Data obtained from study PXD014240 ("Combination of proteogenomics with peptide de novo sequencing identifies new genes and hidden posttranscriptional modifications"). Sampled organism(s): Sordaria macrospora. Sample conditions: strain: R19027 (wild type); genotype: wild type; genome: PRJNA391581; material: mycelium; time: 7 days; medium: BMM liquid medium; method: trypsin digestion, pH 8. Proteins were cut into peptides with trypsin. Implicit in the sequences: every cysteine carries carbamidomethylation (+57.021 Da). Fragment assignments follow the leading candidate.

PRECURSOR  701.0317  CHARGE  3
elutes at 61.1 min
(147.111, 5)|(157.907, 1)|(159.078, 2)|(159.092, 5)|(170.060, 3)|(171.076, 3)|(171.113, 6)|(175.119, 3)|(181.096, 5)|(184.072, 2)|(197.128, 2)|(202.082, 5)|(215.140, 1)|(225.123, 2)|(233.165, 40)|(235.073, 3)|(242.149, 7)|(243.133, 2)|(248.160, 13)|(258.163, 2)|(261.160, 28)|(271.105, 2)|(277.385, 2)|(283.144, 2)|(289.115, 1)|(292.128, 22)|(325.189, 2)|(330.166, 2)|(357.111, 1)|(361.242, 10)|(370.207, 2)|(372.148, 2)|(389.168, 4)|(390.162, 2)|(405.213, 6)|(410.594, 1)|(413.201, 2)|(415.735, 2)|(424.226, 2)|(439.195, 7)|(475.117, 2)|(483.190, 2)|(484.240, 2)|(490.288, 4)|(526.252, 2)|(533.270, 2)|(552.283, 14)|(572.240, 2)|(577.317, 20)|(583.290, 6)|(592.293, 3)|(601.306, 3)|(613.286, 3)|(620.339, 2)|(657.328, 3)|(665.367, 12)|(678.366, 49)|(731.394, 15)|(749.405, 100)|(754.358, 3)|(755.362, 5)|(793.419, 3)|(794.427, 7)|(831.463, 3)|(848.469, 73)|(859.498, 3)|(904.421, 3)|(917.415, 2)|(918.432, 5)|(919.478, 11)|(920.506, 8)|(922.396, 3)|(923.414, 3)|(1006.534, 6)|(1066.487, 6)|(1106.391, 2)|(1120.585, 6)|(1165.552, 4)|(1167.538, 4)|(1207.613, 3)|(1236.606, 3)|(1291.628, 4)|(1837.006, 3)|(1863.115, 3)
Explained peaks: {"y7": 749.405, "y8": 848.469, "y6": 678.366, "a2": 233.165, "b2": 261.160, "internal-YQ": 292.128, "y5": 577.317, "y7-H2O": 731.394, "b4": 552.283, "y2": 248.160, "b5": 665.367, "y3": 361.242, "internal-FYQ": 439.195, "internal-QL": 242.149, "y11": 1120.585, "y10": 1006.534, "internal-AV": 171.113, "internal-YQL": 405.213, "internal-SN": 202.082, "y1": 147.111, "internal-ATSE": 389.168, "y13-NH3": 1291.628, "y4": 490.288, "b10-NH3": 1165.552, "b6": 793.419, "b11-NH3": 1236.606, "y12": 1207.613, "internal-SEL": 330.166, "internal-SN-H2O": 184.072, "internal-EL": 243.133, "internal-QLQ": 370.207, "internal-SNS-H2O": 271.105, "internal-LT-H2O": 197.128, "internal-EL-H2O": 225.123, "b3": 424.226, "internal-YQLQ": 533.270, "internal-SA": 159.078, "internal-TSNS": 390.162, "y8-H2O^2": 415.735, "internal-SNS": 289.115, "internal-LT": 215.140}
Likeliest peptide: LFYQLQTSNSAVATSELTK (firm, 99%)
Modifications: none | Calculated mass: 2100.0739 Da | Mass error: -0.3 ppm | Backbone bonds with an ion: 16 of 18 | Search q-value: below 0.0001 | Source protein: ubiquitinyl hydrolase 1 (SMACR_02643, A0A8S9A397) | Position in protein: 278-296 | Measured neutral mass: 2100.073 Da | Stretches of unproven order: L1-F2, S10-A11